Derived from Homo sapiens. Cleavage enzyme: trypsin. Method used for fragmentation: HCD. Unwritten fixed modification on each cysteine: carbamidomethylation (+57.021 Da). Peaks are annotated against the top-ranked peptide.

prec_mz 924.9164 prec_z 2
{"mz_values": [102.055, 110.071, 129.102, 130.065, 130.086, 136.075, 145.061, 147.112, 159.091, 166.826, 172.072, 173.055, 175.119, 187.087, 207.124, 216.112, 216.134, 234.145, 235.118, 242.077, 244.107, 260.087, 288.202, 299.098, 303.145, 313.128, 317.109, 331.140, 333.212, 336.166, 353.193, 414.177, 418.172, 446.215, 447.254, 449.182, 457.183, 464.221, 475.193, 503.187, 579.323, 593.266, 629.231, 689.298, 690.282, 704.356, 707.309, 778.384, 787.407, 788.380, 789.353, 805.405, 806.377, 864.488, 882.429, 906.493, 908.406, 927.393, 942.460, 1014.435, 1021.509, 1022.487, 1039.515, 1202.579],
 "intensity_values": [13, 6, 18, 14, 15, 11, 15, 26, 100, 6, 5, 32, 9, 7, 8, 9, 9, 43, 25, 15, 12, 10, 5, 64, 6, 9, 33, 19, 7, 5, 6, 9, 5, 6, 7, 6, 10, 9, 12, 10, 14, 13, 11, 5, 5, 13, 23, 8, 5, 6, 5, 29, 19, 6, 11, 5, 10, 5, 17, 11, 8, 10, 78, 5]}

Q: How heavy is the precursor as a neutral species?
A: M = (m/z − 1.00728) × 2 = 1847.818 Da.

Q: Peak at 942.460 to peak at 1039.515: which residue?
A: The residue mass of proline (P) is 97.053, which matches the gap of 97.055.

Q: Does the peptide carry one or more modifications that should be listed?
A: Yes, it is modified: carbamylation on the N-terminus.

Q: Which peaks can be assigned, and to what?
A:
m/z 159.091: imm W
m/z 1039.515: y9
m/z 299.098: b3-H2O
m/z 234.145: y2
m/z 317.109: b3
m/z 173.055: b1
m/z 805.405: y7
m/z 147.112: y1
m/z 235.118: internal PH
m/z 707.309: internal PHTQEN
m/z 331.140: internal SGW
m/z 129.102: y1-H2O
m/z 942.460: y8
m/z 145.061: a1
m/z 242.077: b2-H2O
m/z 130.086: y1-NH3
m/z 593.266: internal PHTQE
m/z 102.055: imm E
m/z 704.356: y6
m/z 244.107: internal GW
m/z 475.193: a4
m/z 136.075: imm Y
m/z 629.231: b6-H2O
m/z 260.087: b2
m/z 503.187: b4
m/z 1022.487: y9-NH3
m/z 216.112: internal GW-CO
m/z 216.134: y2-H2O
m/z 464.221: internal PHTQ
m/z 313.128: internal SGW-H2O
m/z 207.124: internal PH-CO
m/z 1021.509: y9-H2O
m/z 333.212: y3
m/z 447.254: y4
m/z 110.071: imm H
m/z 788.380: y7-NH3
m/z 336.166: internal PHT
m/z 1202.579: y10
m/z 418.172: internal SGWS

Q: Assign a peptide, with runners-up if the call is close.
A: [Carbamyl]-ESGWSGYPHTQENVSK
ID confidence: 0.99
Also possible: none in contention

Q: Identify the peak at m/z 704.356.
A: m/z 704.356 corresponds to y6, i.e. the last 6 residues (QENVSK), charge 1+.

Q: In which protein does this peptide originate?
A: GTPase IMAP family member 8 (GIMAP8, Q8ND71), residues 627 to 642.

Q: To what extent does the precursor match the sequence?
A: The expected m/z is 924.9110, making the error +5.8 ppm.